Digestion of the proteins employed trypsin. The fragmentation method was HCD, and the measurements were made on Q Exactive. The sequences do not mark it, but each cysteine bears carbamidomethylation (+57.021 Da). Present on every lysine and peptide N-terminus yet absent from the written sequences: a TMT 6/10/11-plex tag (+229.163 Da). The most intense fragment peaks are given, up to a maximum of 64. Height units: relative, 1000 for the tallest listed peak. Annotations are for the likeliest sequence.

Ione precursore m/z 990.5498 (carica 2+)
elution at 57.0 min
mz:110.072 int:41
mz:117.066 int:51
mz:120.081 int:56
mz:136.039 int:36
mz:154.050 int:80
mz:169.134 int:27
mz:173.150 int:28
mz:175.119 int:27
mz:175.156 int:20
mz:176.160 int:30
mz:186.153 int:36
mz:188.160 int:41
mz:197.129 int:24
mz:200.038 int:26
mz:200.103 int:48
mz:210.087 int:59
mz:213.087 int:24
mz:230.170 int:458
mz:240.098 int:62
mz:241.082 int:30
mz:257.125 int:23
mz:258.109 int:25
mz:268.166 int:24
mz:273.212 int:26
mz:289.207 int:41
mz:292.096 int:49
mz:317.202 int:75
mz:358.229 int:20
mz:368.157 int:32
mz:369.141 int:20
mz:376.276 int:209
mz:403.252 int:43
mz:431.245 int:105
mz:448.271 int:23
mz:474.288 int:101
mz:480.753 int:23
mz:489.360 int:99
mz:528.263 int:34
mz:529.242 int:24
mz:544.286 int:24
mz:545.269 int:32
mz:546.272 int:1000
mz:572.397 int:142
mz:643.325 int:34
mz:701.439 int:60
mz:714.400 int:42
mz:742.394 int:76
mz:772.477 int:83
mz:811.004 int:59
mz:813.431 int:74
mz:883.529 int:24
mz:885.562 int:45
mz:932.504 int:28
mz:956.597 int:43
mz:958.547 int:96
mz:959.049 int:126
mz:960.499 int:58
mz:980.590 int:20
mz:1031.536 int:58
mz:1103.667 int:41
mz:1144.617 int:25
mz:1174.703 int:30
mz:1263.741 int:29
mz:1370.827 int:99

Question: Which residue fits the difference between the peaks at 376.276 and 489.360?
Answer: The residue matching the gap of 113.084 is leucine or isoleucine (L/I), residue mass 113.084.

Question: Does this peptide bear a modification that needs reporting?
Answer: Yes, the peptide bears oxidation on M12.

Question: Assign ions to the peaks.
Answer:
  376.276 y1 +K
  489.360 y2 +L
  317.202 b1 +S
  431.245 b2 +N
  546.272 b3 +D
  643.325 b4 +P
  742.394 b5 +V
  813.431 b6 +A
  960.499 b7 +F
  1031.536 b8 +A
  1144.617 b9 +L
  572.397 y3-CH4SO
  701.439 y4-CH4SO
  772.477 y5-CH4SO
  885.562 y6-CH4SO
  956.597 y7-CH4SO
  1103.667 y8-CH4SO
  1174.703 y9-CH4SO
  1370.827 y11-CH4SO
  528.263 b3-H2O
  529.242 b3-NH3
  289.207 a1
  403.252 a2
  714.400 a5
  932.504 a7
  958.547 p-CH4SO++
  169.134 int(PV-CO)
  197.129 int(PV)
  213.087 int(DP)
  268.166 int(PVA)
  120.081 immonium F
  230.170 whole tag
  959.049 p-CH4SO++ isotope

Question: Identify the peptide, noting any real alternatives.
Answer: SNDPVAFALAEM(ox)LK - very high, 99%

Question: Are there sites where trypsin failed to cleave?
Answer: Zero missed sites.

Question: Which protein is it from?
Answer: Tropomodulin-1 (Tmod1, P49813), residues 236 to 249.

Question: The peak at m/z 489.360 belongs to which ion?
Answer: The ion observed at m/z 489.360 is y2. It represents the last 2 residues (LK), charge 1+.

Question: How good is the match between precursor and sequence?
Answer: The calculated value is m/z 990.5474, and the resulting error is +2.4 ppm.